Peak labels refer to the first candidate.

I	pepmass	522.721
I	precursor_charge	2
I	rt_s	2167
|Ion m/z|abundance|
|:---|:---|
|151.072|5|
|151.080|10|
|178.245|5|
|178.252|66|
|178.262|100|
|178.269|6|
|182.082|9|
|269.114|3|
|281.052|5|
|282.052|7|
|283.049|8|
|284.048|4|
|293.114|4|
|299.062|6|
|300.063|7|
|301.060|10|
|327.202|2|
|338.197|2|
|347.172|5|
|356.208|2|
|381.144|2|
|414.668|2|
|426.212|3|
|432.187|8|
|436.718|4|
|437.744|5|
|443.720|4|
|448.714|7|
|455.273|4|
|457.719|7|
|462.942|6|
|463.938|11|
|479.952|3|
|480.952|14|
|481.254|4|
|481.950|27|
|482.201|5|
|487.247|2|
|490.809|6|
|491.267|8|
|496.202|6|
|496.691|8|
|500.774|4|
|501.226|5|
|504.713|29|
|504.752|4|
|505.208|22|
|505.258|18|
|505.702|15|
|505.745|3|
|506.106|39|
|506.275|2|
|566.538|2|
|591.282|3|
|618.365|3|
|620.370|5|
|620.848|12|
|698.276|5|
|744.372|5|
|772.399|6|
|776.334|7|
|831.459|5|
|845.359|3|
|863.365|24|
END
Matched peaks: 182.082 = y1 +Y, 269.114 = y2 +S, 698.276 = y7, 347.172 = b3 +QAF, 776.334 = b8, 863.365 = b9 +S
Best candidate: QAFGSGNNSY
Conf.: 90%
Calculated mass: 1043.4308 Da
Matched intensity: 8%
Source protein: TAR DNA-binding protein 43 (TARDBP, Q13148)
Residues: 365-374
Taxon: Homo sapiens
Stretches of unproven order: Q1-F3, G4-N8

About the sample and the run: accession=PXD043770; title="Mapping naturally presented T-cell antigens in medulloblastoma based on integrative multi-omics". The sample originates from Homo sapiens. Sample conditions: material: brain tumor tissue; clinical group: medulloblastoma; extract: HLA class I immunoprecipitation (W6/32). Peptides analyzed as is, no protease digest. The instrument was Orbitrap Fusion Lumos, and the fragmentation method was CID.